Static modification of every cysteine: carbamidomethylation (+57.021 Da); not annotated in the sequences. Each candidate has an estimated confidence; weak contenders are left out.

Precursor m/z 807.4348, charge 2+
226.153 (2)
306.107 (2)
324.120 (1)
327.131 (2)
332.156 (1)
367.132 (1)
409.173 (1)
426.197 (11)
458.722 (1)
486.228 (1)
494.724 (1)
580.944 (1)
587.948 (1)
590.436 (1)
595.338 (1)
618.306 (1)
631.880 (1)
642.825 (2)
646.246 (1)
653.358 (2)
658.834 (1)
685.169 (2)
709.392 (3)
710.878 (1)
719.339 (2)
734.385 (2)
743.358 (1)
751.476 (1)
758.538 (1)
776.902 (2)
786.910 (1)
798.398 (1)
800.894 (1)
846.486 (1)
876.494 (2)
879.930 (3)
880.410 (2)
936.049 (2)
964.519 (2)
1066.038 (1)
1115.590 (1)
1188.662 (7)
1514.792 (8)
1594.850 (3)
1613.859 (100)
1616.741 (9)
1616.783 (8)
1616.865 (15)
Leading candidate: VPNDPKSPFVTSGIR, low, 50% / another sequence or form, low, 50%
Neutral mass: 1612.855 Da
Explained peaks: y8 = 876.494, y11 = 1188.662, y14 = 1514.792, b4 = 426.197, b4-NH3 = 409.173, parent = 1613.859

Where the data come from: The study's record names Saccharomyces cerevisiae and Escherichia coli str. K-12 substr. W3110. Conditions of this sample: extract: newly synthesised protein eluate (amino acid-blocked streptavidin beads). The peptides result from digestion with trypsin. The spectra were recorded on Bruker Daltonics timsTOF series.